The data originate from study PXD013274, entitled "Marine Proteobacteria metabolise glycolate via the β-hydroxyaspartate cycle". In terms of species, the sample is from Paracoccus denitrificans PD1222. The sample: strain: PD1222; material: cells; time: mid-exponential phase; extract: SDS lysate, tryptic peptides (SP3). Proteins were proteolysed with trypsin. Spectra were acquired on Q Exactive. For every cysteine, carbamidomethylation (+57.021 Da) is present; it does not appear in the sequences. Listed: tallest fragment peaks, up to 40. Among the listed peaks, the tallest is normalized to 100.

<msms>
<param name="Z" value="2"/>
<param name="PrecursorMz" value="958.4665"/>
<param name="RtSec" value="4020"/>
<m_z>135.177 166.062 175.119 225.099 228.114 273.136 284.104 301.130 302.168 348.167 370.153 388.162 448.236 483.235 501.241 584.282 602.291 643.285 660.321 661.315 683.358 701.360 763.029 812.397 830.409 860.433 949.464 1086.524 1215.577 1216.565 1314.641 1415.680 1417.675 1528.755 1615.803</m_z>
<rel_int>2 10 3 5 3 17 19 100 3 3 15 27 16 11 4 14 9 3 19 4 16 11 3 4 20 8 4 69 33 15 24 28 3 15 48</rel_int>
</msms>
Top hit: YHSLTVEPESLPDCLR
ID confidence: 0.99
Other possibilities: none found
Modifications: only the fixed ones | Molecular formula: C83H130N22O28S | Error: +2.0 ppm | Matched intensity: 89% | Bond coverage: 10 of 15 | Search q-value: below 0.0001 | Taxon: Paracoccus denitrificans | Stretches of unproven order: Y1-H2, P8-E9, S10-L11, P12-D13, C14-L15
Marked peaks:
175.119  y1
225.099  internal HS
273.136  a2
301.130  b2
370.153  b3-H2O
388.162  b3
448.236  y3
483.235  b4-H2O
501.241  b4
584.282  b5-H2O
602.291  b5
643.285  y5-NH3
660.321  y5
683.358  b6-H2O
701.360  b6
812.397  b7-H2O
830.409  b7
860.433  y7
949.464  p-H2O^2
1086.524  y9
1215.577  y10
1314.641  y11
1415.680  y12
1528.755  y13
1615.803  y14